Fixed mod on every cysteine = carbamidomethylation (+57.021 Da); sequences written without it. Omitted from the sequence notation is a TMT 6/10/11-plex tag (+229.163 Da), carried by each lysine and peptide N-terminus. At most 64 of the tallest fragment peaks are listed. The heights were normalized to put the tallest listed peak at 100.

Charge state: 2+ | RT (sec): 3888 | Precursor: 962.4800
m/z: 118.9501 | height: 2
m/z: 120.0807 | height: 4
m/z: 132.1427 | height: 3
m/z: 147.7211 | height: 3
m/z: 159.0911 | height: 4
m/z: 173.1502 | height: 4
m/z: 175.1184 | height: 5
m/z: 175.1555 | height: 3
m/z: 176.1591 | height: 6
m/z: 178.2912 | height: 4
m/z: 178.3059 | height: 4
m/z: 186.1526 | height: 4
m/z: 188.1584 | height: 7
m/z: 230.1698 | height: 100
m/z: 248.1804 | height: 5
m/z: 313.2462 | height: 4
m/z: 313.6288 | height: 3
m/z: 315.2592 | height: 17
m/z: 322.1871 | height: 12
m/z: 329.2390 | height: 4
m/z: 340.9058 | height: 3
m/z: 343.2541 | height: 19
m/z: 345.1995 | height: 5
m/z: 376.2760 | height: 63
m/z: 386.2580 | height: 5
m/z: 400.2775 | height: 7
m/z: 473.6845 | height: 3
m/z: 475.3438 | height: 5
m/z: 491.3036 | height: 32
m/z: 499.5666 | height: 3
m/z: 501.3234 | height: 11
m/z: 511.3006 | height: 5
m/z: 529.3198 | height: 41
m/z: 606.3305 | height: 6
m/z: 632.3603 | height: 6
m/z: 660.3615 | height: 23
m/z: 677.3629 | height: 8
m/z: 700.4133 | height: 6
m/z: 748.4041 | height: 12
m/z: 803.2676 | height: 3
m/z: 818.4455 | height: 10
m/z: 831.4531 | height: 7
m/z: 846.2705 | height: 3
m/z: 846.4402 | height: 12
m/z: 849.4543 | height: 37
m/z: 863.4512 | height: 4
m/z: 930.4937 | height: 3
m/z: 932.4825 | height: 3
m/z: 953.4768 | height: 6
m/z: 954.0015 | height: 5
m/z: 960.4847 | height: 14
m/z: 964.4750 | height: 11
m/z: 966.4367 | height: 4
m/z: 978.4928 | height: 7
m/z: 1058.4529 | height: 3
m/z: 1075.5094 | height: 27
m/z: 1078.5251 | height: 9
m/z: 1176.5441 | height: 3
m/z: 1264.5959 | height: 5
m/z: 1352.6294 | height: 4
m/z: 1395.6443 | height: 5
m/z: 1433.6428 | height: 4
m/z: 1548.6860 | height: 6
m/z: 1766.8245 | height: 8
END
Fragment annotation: 376.2760 [y1 +K], 491.3036 [y2 +D], 606.3305 [y3 +D], 677.3629 [y4 +A], 748.4041 [y5 +A], 849.4543 [y6 +T], 964.4750 [y7 +N(+0.98)], 1078.5251 [y8 +N], 1264.5959 [y9 +W], 1395.6443 [y10 +M], 343.2541 [b1 +L], 400.2775 [b2 +G], 529.3198 [b3 +E], 660.3615 [b4 +M], 846.4402 [b5 +W], 960.4847 [b6 +N], 1075.5094 [b7 +N(+0.98)], 1176.5441 [b8 +T], 1433.6428 [b11 +AAD], 1548.6860 [b12 +D], 831.4531 [y6-H2O], 315.2592 [a1], 501.3234 [a3], 632.3603 [a4], 818.4455 [a5], 932.4825 [a6], 953.4768 [p-H2O^2], 159.0911 [imm W], 230.1698 [intact tag]
Possible peptides: {"LGEMWNN(+0.98)TAADDK": "99%"}
Mods: deamidation on N7 | Formula: C77[13C]8H132N18[15N]2O28S | Theoretical neutral mass: 1922.9450 Da | Explained intensity: 76% | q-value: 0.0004 | Neutral mass: 1922.945 Da | Order not fixed by the main ion series: none

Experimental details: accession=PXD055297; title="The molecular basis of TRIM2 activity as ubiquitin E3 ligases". The study's record names Homo sapiens and Mus musculus. Sample details: method: TMT isobaric labelling, high pH reversed-phase fractionation, nanoLC-MS/MS DDA; fraction: fraction 11. The protein sample was treated with trypsin for digestion. Fragmentation technique: HCD.